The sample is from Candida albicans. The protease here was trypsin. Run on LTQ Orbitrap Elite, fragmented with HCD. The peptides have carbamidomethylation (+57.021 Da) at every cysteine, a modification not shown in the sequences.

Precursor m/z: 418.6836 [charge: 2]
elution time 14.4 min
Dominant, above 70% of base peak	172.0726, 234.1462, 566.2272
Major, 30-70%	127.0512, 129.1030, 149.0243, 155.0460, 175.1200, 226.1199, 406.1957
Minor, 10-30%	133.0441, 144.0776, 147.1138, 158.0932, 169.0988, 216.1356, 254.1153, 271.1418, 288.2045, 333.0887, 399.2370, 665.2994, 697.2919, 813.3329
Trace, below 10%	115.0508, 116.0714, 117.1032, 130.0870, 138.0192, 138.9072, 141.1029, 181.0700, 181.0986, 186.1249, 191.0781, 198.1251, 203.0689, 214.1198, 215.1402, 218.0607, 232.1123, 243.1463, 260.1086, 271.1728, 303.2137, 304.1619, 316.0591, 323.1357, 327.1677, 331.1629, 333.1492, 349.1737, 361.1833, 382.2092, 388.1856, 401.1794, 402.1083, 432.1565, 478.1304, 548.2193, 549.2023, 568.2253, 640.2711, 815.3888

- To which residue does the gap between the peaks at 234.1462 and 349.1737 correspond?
  Difference 115.0275, in line with aspartate (D) (residue mass 115.0269).

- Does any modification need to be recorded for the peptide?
  No, there is none to report.

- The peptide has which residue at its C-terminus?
  Lysine, symbol K.

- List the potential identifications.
  - GNVCGDSK	confident

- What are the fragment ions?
  129.1030 y1-H2O
130.0870 y1-NH3
133.0441 imm C(cam)
144.0776 a2
147.1138 y1
155.0460 b2-NH3
172.0726 b2
186.1249 NV-CO internal
203.0689 DS internal
214.1198 NV internal
216.1356 y2-H2O
218.0607 CG internal
232.1123 VC-CO internal
234.1462 y2
243.1463 a3
254.1153 b3-NH3
260.1086 VC internal
271.1418 b3
331.1629 y3-H2O
333.0887 CGD internal
333.1492 y6^2+
349.1737 y3
388.1856 y4-H2O
406.1957 y4
432.1565 VCGD internal
548.2193 y5-H2O
549.2023 y5-NH3
566.2272 y5
665.2994 y6

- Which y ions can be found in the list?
  y1, y2, y3, y4, y5 and y6.

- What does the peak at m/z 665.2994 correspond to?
  m/z 665.2994 represents y6, namely the last 6 residues (VCGDSK), charge 1+.

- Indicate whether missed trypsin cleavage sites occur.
  There are none.